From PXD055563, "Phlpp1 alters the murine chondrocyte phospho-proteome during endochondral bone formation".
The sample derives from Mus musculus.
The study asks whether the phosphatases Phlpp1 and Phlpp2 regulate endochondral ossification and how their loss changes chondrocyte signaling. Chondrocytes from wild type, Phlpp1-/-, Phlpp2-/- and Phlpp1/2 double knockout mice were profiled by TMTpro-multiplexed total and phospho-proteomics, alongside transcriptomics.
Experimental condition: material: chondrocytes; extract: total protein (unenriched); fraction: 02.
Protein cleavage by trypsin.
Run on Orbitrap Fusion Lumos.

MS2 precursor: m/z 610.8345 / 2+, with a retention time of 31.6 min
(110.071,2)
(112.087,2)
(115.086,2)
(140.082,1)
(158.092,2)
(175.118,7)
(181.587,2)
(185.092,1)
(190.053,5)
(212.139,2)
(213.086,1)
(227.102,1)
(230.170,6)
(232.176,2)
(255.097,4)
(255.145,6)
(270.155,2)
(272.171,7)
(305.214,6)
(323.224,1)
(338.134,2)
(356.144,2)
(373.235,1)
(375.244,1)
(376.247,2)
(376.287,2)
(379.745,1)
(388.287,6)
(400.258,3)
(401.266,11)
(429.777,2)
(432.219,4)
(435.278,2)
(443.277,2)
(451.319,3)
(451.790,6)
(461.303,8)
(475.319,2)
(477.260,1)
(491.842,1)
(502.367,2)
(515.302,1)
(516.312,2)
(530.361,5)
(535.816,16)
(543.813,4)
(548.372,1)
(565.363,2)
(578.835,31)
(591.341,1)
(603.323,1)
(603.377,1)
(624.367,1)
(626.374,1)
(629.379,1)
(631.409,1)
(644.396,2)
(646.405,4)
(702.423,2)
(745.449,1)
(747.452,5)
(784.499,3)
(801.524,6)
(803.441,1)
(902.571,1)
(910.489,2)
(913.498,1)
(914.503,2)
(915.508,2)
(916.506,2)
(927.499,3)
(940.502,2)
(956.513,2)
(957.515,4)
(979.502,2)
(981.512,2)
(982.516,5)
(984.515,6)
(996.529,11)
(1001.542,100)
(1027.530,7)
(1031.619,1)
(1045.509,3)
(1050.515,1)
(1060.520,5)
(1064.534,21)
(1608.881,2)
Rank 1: (+42.01)-M(+15.99)ETPK(+304.21)PR, probability 0.90
Mods: acetylation on the N-terminus, oxidation on M1 and a TMTpro tag on K5 | Theoretical neutral mass: 1219.6555 Da | Bond coverage: 5 of 6 | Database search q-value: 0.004 | Source protein: Interferon regulatory factor 3 (Irf3, P70671) | Position in protein: 1-7 | Taxon: Mus musculus | Residues the ladder does not order: P4-K5
Identified fragments: 175.118 = y1+, 272.171 = y2+, 801.524 = y4+, 401.266 = y4++, 902.571 = y5+, 451.790 = y5++, 1031.619 = y6+, 516.312 = y6++, 190.053 = b1+, 158.092 = y1-NH3+, 255.145 = y2-NH3+, 784.499 = y4-NH3+, 443.277 = y5-NH3++, 255.097 = b2-CH4SO+, 356.144 = b3-CH4SO+, 578.835 = parent-CH4SO++, 112.087 = immonium R-NH3, 305.214 = whole tag